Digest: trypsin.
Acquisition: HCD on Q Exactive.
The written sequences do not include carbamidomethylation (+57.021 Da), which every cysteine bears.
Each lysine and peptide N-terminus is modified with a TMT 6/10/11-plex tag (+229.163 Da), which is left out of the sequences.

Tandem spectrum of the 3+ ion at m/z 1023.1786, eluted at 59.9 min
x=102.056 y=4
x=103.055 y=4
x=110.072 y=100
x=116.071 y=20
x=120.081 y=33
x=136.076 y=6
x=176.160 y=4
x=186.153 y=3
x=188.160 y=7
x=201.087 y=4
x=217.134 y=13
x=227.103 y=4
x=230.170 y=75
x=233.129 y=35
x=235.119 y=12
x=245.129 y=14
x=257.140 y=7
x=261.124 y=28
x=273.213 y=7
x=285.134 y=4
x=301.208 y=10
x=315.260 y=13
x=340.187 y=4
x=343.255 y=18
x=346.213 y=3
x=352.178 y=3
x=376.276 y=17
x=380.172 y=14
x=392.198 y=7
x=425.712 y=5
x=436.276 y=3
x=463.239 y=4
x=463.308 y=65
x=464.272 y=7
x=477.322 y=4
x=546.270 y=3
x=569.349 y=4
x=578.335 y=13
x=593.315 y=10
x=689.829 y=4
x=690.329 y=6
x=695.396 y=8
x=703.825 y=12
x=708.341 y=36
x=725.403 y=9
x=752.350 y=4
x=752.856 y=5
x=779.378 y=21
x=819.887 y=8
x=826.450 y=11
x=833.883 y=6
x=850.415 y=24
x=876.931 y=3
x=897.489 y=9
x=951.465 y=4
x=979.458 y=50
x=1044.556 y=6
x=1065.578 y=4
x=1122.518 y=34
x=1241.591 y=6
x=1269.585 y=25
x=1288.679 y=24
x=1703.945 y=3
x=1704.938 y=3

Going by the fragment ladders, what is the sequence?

The precursor at m/z 1023.1786, charge 3+, has a neutral mass of 3066.514 Da.

From the C-terminus, the y series, with water plus one proton (19.018) as its origin:
y1 376.276: +357.258 = K(+229.16)
y2 463.308: +87.032 = S
y3 578.335: +115.027 = D
y4 725.403: +147.068 = F
y5 826.450: +101.047 = T
y6 897.489: +71.039 = A
y7 1044.556: +147.067 = F
y9 1288.679: +244.123 = a gap, perhaps F + P, or L/I + M
Gap from the last y ion to MH+: 1778.84 = a gap (residues unknown)

b series, read from the N-terminus, beginning at a proton (1.007):
b1 301.208: +300.201 = A with the terminal +229.16
b2 464.272: +163.064 = Y
b3 593.315: +129.043 = E
b4 708.341: +115.026 = D
b5 779.378: +71.037 = A
b6 850.415: +71.037 = A
b7 979.458: +129.043 = E
b8 1122.518: +143.060 = E(+14.02)
b9 1269.585: +147.067 = F

Given the precursor mass, the b ion at 1269.585 and the y ion at 1288.679 break bonds that are 510.26 apart: a gap (residues unknown)

So far the sequence reads AYEDAAEE(+14.02)F[510.26][244.123]FATFDSK, with masses in place of the unread parts.

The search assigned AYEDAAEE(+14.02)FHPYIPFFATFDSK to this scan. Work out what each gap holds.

510.26: HPYI, 510.259 by calculation
244.123: PF, 244.121 by calculation
Its calculated mass is 3066.506 Da, and the precursor gives 3066.514.

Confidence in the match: good
Identified fragments: {"102.06": "E immonium", "110.07": "H immonium", "120.08": "F immonium", "136.08": "Y immonium", "201.09": "AE internal", "217.13": "PF-CO internal", "230.17": "cleaved tag", "233.13": "PY-CO internal", "235.12": "HP internal", "245.13": "PF internal", "257.14": "FH-CO internal", "261.12": "PY internal", "273.21": "a1+", "285.13": "FH internal", "301.21": "b1+", "376.28": "y1+", "392.20": "PFF internal", "436.28": "a2+", "463.31": "y2+", "464.27": "b2+", "578.34": "y3+", "593.32": "b3+", "690.33": "b4-H2O+", "703.83": "b10++", "708.34": "b4+", "725.40": "y4+", "752.35": "b11++", "752.86": "b11++ isotope", "779.38": "b5+", "826.45": "y5+", "833.88": "b12++", "850.42": "b6+", "897.49": "y6+", "951.47": "a7+", "979.46": "b7+", "1044.56": "y7+", "1122.52": "b8+", "1241.59": "a9+", "1269.59": "b9+", "1288.68": "y9+"}